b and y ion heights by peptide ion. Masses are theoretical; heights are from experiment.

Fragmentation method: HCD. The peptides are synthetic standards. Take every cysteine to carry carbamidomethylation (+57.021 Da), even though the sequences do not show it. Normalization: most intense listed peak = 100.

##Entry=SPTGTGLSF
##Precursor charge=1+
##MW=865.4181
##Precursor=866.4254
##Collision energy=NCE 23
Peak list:
m/z 185.092 height 2 ion b2 / m/z 253.118 height 3 ion y2 / m/z 286.140 height 3 ion b3 / m/z 343.161 height 3 ion b4 / m/z 444.209 height 27 ion b5 / m/z 501.230 height 22 ion b6 / m/z 524.271 height 9 ion y5 / m/z 581.293 height 18 ion y6 / m/z 614.314 height 100 ion b7 / m/z 682.341 height 23 ion y7 /
m/z 701.346 height 64 ion b8 / m/z 779.393 height 10 ion y8

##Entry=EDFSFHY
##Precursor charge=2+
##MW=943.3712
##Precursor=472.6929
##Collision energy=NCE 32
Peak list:
m/z 182.081 height 8 ion y1 / m/z 245.077 height 11 ion b2 / m/z 319.140 height 100 ion y2 / m/z 350.658 height 5 ion y5²⁺ / m/z 466.208 height 29 ion y3 / m/z 553.241 height 72 ion y4 / m/z 700.309 height 20 ion y5 / m/z 815.336 height 6 ion y6

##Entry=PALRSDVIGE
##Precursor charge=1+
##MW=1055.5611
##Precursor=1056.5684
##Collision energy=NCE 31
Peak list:
m/z 169.097 height 8 ion b2 / m/z 438.282 height 24 ion b4 / m/z 525.314 height 11 ion b5 / m/z 640.341 height 100 ion b6 / m/z 739.410 height 15 ion b7 / m/z 852.494 height 12 ion b8 / m/z 909.515 height 15 ion b9

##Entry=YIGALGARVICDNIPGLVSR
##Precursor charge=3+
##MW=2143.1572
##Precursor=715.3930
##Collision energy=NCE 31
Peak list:
m/z 175.119 height 3 ion y1 / m/z 262.151 height 2 ion y2 / m/z 277.155 height 11 ion b2 / m/z 314.692 height 14 ion y6²⁺ / m/z 334.176 height 11 ion b3 / m/z 361.219 height 2 ion y3 / m/z 405.213 height 6 ion b4 / m/z 474.303 height 2 ion y4 / m/z 531.325 height 5 ion y5 / m/z 628.378 height 60 ion y6 /
m/z 741.462 height 2 ion y7 / m/z 785.430 height 2 ion y14²⁺ / m/z 813.941 height 27 ion y15²⁺ / m/z 855.505 height 9 ion y8 / m/z 870.483 height 18 ion y16²⁺ / m/z 906.001 height 6 ion y17²⁺ / m/z 934.512 height 100 ion y18²⁺ / m/z 970.532 height 2 ion y9 / m/z 991.054 height 5 ion y19²⁺ / m/z 1130.562 height 3 ion y10 /
m/z 1403.710 height 3 ion b13

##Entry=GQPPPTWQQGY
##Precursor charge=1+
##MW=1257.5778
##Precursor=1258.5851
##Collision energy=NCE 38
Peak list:
m/z 182.081 height 5 ion y1 / m/z 186.087 height 30 ion b2 / m/z 239.103 height 6 ion y2 / m/z 283.140 height 5 ion b3 / m/z 380.193 height 5 ion b4 / m/z 495.220 height 7 ion y4 / m/z 681.299 height 4 ion y5 / m/z 764.373 height 2 ion b7 / m/z 879.400 height 11 ion y7 / m/z 892.431 height 2 ion b8 /
m/z 976.452 height 100 ion y8 / m/z 1073.505 height 27 ion y9

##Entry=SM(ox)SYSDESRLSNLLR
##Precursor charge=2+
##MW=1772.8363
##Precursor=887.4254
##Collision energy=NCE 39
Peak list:
m/z 175.119 height 100 ion y1 / m/z 235.075 height 13 ion b2 / m/z 288.203 height 12 ion y2 / m/z 322.107 height 9 ion b3 / m/z 401.287 height 10 ion y3 / m/z 436.277 height 12 ion y7²⁺ / m/z 479.793 height 59 ion y8²⁺ / m/z 515.330 height 9 ion y4 / m/z 544.315 height 86 ion y9²⁺ / m/z 601.828 height 20 ion y10²⁺ /
m/z 602.362 height 31 ion y5 / m/z 645.344 height 6 ion y11²⁺ / m/z 715.446 height 34 ion y6 / m/z 726.876 height 19 ion y12²⁺ / m/z 770.392 height 23 ion y13²⁺

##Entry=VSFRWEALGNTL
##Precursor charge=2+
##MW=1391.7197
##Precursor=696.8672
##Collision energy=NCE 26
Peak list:
m/z 132.102 height 15 ion y1 / m/z 187.108 height 5 ion b2 / m/z 347.193 height 3 ion y3 / m/z 404.214 height 5 ion y4 / m/z 438.722 height 3 ion b7²⁺ / m/z 490.277 height 6 ion b4 / m/z 517.298 height 8 ion y5 / m/z 523.775 height 6 ion b9²⁺ / m/z 580.796 height 9 ion b10²⁺ / m/z 588.335 height 6 ion y6 /
m/z 631.320 height 62 ion b11²⁺ / m/z 647.333 height 5 ion y11²⁺ / m/z 676.357 height 5 ion b5 / m/z 805.399 height 35 ion b6 / m/z 876.436 height 44 ion b7 / m/z 989.520 height 100 ion b8 / m/z 1046.542 height 47 ion b9 / m/z 1059.558 height 6 ion y9 / m/z 1160.585 height 51 ion b10 / m/z 1206.627 height 5 ion y10 /
m/z 1261.632 height 8 ion b11 / m/z 1293.659 height 3 ion y11

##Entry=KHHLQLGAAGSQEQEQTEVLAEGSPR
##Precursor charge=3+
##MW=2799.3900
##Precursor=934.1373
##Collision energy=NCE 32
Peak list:
m/z 175.119 height 6 ion y1 / m/z 266.161 height 19 ion b2 / m/z 272.172 height 23 ion y2 / m/z 359.204 height 9 ion y3 / m/z 403.220 height 13 ion b3 / m/z 416.225 height 47 ion y4 / m/z 443.256 height 8 ion b8²⁺ / m/z 478.775 height 6 ion b9²⁺ / m/z 507.286 height 8 ion b10²⁺ / m/z 516.304 height 13 ion b4 /
m/z 545.268 height 42 ion y5 / m/z 550.802 height 9 ion b11²⁺ / m/z 614.831 height 15 ion b12²⁺ / m/z 616.305 height 87 ion y6 / m/z 644.363 height 15 ion b5 / m/z 679.352 height 30 ion b13²⁺ / m/z 729.389 height 100 ion y7 / m/z 743.381 height 28 ion b14²⁺ / m/z 757.447 height 26 ion b6 / m/z 807.903 height 28 ion b15²⁺ /
m/z 814.468 height 6 ion b7 / m/z 828.457 height 60 ion y8 / m/z 871.932 height 21 ion b16²⁺ / m/z 885.505 height 23 ion b8 / m/z 922.456 height 15 ion b17²⁺ / m/z 956.542 height 26 ion b9 / m/z 957.500 height 66 ion y9 / m/z 986.977 height 19 ion b18²⁺ / m/z 1013.564 height 13 ion b10 / m/z 1036.511 height 17 ion b19²⁺ /
m/z 1058.548 height 85 ion y10 / m/z 1093.053 height 9 ion b20²⁺ / m/z 1100.596 height 13 ion b11 / m/z 1128.572 height 6 ion b21²⁺ / m/z 1186.606 height 49 ion y11 / m/z 1228.655 height 11 ion b12 / m/z 1268.125 height 2 ion y24²⁺ / m/z 1315.649 height 42 ion y12 / m/z 1357.697 height 17 ion b13 / m/z 1443.707 height 17 ion y13 /
m/z 1485.756 height 4 ion b14 / m/z 1572.750 height 9 ion y14 / m/z 1614.798 height 4 ion b15

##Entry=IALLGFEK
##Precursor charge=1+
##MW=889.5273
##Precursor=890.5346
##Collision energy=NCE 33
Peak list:
m/z 147.113 height 18 ion y1 / m/z 185.128 height 46 ion b2 / m/z 276.155 height 23 ion y2 / m/z 298.213 height 67 ion b3 / m/z 411.297 height 4 ion b4 / m/z 423.224 height 38 ion y3 / m/z 468.318 height 11 ion b5 / m/z 480.245 height 100 ion y4 / m/z 593.329 height 64 ion y5 / m/z 615.386 height 10 ion b6 /
m/z 706.413 height 40 ion y6 / m/z 744.429 height 6 ion b7 / m/z 777.451 height 18 ion y7

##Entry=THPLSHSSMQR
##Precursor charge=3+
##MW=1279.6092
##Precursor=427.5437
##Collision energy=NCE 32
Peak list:
m/z 175.119 height 14 ion y1 / m/z 239.114 height 100 ion b2 / m/z 303.178 height 3 ion y2 / m/z 336.167 height 2 ion b3 / m/z 337.174 height 2 ion b6²⁺ / m/z 373.174 height 26 ion y6²⁺ / m/z 416.690 height 36 ion y7²⁺ / m/z 434.218 height 9 ion y3 / m/z 473.232 height 18 ion y8²⁺ / m/z 521.250 height 27 ion y4 /
m/z 521.759 height 61 ion y9²⁺ / m/z 536.283 height 2 ion b5 / m/z 608.282 height 80 ion y5 / m/z 745.341 height 28 ion y6 / m/z 832.373 height 74 ion y7 / m/z 945.457 height 15 ion y8

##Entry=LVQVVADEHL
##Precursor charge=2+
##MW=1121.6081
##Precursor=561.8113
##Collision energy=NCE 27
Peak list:
m/z 132.102 height 41 ion y1 / m/z 213.160 height 76 ion b2 / m/z 269.161 height 27 ion y2 / m/z 341.218 height 86 ion b3 / m/z 342.172 height 16 ion y6²⁺ / m/z 398.203 height 22 ion y3 / m/z 440.287 height 27 ion b4 / m/z 455.735 height 42 ion y8²⁺ / m/z 505.269 height 21 ion y9²⁺ / m/z 513.230 height 22 ion y4 /
m/z 539.355 height 9 ion b5 / m/z 584.267 height 81 ion y5 / m/z 683.336 height 100 ion y6 / m/z 782.404 height 89 ion y7 / m/z 910.463 height 66 ion y8 / m/z 1009.531 height 26 ion y9

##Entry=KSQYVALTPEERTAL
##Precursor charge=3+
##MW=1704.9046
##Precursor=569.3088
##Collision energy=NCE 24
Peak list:
m/z 132.102 height 3 ion y1 / m/z 303.666 height 2 ion b5²⁺ / m/z 339.184 height 5 ion b6²⁺ / m/z 395.727 height 5 ion b7²⁺ / m/z 408.217 height 100 ion y7²⁺ / m/z 446.250 height 17 ion b8²⁺ / m/z 458.740 height 14 ion y8²⁺ / m/z 507.256 height 2 ion b4 / m/z 589.330 height 6 ion y5 / m/z 606.325 height 6 ion b5 /
m/z 677.362 height 24 ion b6 / m/z 718.373 height 6 ion y6 / m/z 787.912 height 3 ion b14²⁺ / m/z 790.446 height 32 ion b7 / m/z 815.426 height 65 ion y7 / m/z 891.493 height 18 ion b8 / m/z 916.473 height 5 ion y8

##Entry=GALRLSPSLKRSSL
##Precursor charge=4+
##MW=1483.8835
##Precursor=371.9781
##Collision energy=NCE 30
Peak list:
m/z 129.066 height 16 ion b2 / m/z 132.102 height 16 ion y1 / m/z 199.629 height 4 ion b4²⁺ / m/z 219.134 height 3 ion y2 / m/z 242.150 height 11 ion b3 / m/z 295.685 height 4 ion y5²⁺ / m/z 296.515 height 3 ion y8³⁺ / m/z 352.227 height 6 ion y6²⁺ / m/z 395.743 height 11 ion y7²⁺ / m/z 398.251 height 10 ion b4 /
m/z 415.254 height 42 ion y11³⁺ / m/z 444.269 height 41 ion y8²⁺ / m/z 452.949 height 100 ion y12³⁺ / m/z 462.267 height 13 ion y4 / m/z 476.628 height 20 ion y13³⁺ / m/z 487.785 height 8 ion y9²⁺ / m/z 590.362 height 45 ion y5 / m/z 622.378 height 19 ion y11²⁺ / m/z 703.446 height 20 ion y6 / m/z 790.478 height 25 ion y7 /
m/z 887.531 height 4 ion y8

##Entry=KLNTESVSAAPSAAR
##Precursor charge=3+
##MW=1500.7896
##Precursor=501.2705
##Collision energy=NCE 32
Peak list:
m/z 175.119 height 3 ion y1 / m/z 251.143 height 21 ion y5²⁺ / m/z 286.661 height 2 ion y6²⁺ / m/z 317.193 height 2 ion y3 / m/z 404.225 height 12 ion y4 / m/z 430.230 height 3 ion b8²⁺ / m/z 501.278 height 100 ion y5 / m/z 572.315 height 10 ion y6 / m/z 586.320 height 4 ion b5 / m/z 643.352 height 6 ion y7 /
m/z 673.352 height 9 ion b6 / m/z 730.384 height 11 ion y8 / m/z 772.420 height 6 ion b7 / m/z 859.452 height 5 ion b8 / m/z 930.489 height 7 ion b9 / m/z 1001.526 height 2 ion b10